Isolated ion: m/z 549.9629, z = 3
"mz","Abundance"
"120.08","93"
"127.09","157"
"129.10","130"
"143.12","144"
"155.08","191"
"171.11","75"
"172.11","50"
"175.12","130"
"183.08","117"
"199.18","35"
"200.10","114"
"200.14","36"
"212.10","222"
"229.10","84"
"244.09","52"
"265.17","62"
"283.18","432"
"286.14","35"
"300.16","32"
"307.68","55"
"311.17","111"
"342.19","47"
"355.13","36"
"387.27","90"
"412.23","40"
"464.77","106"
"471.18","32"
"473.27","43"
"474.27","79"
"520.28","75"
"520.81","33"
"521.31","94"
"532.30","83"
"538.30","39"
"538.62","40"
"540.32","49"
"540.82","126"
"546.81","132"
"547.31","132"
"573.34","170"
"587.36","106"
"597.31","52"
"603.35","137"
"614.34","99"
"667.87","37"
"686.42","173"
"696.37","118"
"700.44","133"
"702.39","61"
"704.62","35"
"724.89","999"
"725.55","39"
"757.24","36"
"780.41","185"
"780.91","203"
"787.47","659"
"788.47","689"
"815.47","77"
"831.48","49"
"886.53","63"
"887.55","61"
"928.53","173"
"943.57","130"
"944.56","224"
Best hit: AQGGEIFFALPGERR - 99%
Formula: C74H114N22O21
Error: +8.5 ppm
Explained intensity: 34%
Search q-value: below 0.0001
Source protein: UDP-N-acetylmuramoyl-tripeptide--D-alanyl-D-alanine ligase (murF, A0A8S0WHS8)
Protein positions: 33-47
Measured neutral mass: 1646.867 Da
Labelled peaks: 175.12 y1; 614.34 y5; 307.68 y5 2+; 473.27 y8 2+; 546.81 y9 2+; 603.35 y10 2+; 667.87 y11 2+; 696.37 y12 2+; 724.89 y13 2+; 200.10 b2; 597.31 y5-NH3; 538.30 y9-NH3 2+; 780.41 y14-NH3 2+; 183.08 b2-NH3; 172.11 a2; 244.09 internal GGE; 300.16 internal GEI; 120.08 imm. F; 547.31 y9 2+ isotope; 780.91 y14-NH3 2+ isotope
Looks chimeric with: GPGVTIADVLR, 2+, precursor 549.32. Ions: 155.08 b2; 212.10 b3; 311.17 b4; 387.27 y3; 686.42 y6; 787.47 y7; 943.57 y9

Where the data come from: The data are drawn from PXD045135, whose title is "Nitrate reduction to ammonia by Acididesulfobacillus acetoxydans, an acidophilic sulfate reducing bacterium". The sample originates from Acididesulfobacillus acetoxydans. Recorded for this sample: strain: DSM 29876; material: cells; medium: anoxic basal medium with glycerol and yeast extract; time: mid-exponential phase; treatment: nitrate as electron acceptor (20 mM nitrate). Protease used: trypsin. Setup: Orbitrap Exploris 480, HCD.